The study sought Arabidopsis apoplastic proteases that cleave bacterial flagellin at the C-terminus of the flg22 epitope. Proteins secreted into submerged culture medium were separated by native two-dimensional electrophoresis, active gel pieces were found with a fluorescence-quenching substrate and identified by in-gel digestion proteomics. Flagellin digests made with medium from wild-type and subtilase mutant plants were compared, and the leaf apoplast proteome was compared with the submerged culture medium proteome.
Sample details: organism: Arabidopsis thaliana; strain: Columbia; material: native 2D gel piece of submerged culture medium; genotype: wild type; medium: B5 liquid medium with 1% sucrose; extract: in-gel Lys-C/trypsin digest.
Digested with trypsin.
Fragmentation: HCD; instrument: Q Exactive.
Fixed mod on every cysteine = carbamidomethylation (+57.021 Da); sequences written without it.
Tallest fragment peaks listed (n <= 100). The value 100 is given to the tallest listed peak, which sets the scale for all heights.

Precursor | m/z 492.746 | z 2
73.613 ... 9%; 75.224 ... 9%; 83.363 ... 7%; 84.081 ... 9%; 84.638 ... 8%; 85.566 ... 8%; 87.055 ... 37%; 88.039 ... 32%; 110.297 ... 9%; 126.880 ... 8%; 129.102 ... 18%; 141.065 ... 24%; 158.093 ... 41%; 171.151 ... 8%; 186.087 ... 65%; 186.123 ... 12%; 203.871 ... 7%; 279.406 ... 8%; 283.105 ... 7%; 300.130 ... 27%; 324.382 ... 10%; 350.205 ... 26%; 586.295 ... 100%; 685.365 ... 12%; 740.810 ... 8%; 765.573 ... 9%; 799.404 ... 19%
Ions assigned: {"y_5+": 586.295, "y_6+": 685.365, "y_7+": 799.404, "b_2+": 186.087, "b_3+": 300.130, "b_3-NH3+": 283.105, "a_1+": 87.055, "a_2+": 158.093}
Proposed peptides:
1) NANVPNAER - strong, 90%
Elemental formula: C39H65N15O15
Explained intensity: 57%
Cleavages seen: 3 of 8
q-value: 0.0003
Measured neutral mass: 983.477 Da